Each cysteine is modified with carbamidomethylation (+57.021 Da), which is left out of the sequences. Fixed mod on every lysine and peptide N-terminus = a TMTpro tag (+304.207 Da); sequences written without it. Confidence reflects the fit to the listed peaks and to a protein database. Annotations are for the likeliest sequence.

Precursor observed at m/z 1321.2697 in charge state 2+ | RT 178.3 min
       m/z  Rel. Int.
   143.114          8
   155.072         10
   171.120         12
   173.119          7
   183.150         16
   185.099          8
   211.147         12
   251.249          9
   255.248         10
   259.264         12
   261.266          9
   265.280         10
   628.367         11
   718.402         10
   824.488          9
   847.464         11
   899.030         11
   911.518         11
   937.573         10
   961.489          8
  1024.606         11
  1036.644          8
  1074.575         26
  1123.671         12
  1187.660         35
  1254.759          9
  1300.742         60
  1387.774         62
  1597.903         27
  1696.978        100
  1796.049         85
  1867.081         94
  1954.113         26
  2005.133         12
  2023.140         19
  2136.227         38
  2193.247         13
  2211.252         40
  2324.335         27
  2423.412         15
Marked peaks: 1254.76 is y13+ | 718.40 is b4+ | 961.49 is b6+ | 1074.58 is b7+ | 1187.66 is b8+ | 1300.74 is b9+ | 1387.77 is b10+ | 1597.90 is b12+ | 1696.98 is b13+ | 1796.05 is b14+ | 1867.08 is b15+ | 1954.11 is b16+ | 2211.25 is b19+ | 2324.34 is b20+ | 2423.41 is b21+ | 2023.14 is b17-H2O+ | 2136.23 is b18-H2O+ | 2193.25 is b19-H2O+
Best hit: DQAVENILLSPLVVASSLGLVSL, confident, 99%
PTMs: only the fixed ones | Molecular formula: C113[13C]7H206N26[15N]2O37 | Precursor error: -1.0 ppm | Share of listed intensity explained: 75% | Measured neutral mass: 2640.525 Da

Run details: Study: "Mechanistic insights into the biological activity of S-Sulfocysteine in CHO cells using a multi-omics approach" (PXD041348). Material from Cricetulus griseus was analysed. Conditions of this sample: run type: fraction series; strain: CHO-K1 GS; material: cells; extract: tryptic peptides, high pH reversed-phase fraction; fraction: fraction 4. The sample was digested using trypsin. Instrument = timsTOF Pro.